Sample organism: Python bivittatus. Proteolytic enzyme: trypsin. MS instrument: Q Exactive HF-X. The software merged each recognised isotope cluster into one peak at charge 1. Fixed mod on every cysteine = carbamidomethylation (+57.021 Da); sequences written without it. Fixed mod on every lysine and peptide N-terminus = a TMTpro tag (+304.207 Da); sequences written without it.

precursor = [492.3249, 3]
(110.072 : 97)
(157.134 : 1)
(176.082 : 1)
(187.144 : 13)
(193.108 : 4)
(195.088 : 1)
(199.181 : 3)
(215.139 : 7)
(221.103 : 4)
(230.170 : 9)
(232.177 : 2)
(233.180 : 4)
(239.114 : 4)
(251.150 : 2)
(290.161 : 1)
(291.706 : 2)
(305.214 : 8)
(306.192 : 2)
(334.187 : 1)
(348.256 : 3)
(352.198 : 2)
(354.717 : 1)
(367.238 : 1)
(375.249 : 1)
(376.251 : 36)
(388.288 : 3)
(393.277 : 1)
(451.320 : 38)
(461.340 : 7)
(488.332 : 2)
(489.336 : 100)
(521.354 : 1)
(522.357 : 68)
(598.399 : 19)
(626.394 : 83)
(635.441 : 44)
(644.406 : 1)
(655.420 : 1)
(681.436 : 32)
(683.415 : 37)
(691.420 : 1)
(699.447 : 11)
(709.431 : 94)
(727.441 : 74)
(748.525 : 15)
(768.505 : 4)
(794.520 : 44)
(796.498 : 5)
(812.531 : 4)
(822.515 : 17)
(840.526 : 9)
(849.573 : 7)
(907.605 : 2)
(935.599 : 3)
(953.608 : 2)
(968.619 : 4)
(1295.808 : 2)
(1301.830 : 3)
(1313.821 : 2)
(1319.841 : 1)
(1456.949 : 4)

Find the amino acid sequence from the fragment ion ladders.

The precursor appears at m/z 492.3249 with charge 3+; its neutral mass is 1473.953 Da.

y ions, from the C-terminus, starting at water plus a proton (19.018):
y1 451.320: +432.302 = K(+304.21)
y2 522.357: +71.037 = A
y3 635.441: +113.084 = L/I
y4 748.525: +113.084 = L/I
y5 849.573: +101.048 = T
Beyond the last y ion, up to the whole peptide (MH+): 625.39 = residues not identified by this step

b series read N-terminus first; origin at a proton (1.007):
b1 376.251: +375.244 = A with the terminal +304.21
b2 489.336: +113.085 = L/I
b3 626.394: +137.058 = H
b4 727.441: +101.047 = T
b5 840.526: +113.085 = L/I
b6 953.608: +113.082 = L/I
Going from the last b ion to the whole peptide (MH+ minus water): 503.34 = a gap consistent with A + K(+304.21)

Answer: the peptide is ALHTLLAK, with calculated mass 1473.953 Da. The steps do not tell L from I, so the letters chosen there are not shown by the ladders.

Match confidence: confident
Peak identities: 110.072 H immonium, 187.144 internal TL-CO, 215.139 internal TL, 221.103 internal HT-H2O, 239.114 internal HT, 251.150 internal LH, 305.214 cleaved tag, 334.187 internal LHT-H2O, 348.256 a1, 352.198 internal LHT, 367.238 y7+++, 376.251 b1, 451.320 y1, 461.340 a2, 489.336 b2, 522.357 y2, 598.399 a3, 626.394 b3, 635.441 y3, 699.447 a4, 709.431 b4-H2O, 727.441 b4, 748.525 y4, 812.531 a5, 822.515 b5-H2O, 840.526 b5, 849.573 y5, 935.599 b6-H2O, 953.608 b6, 968.619 y6-H2O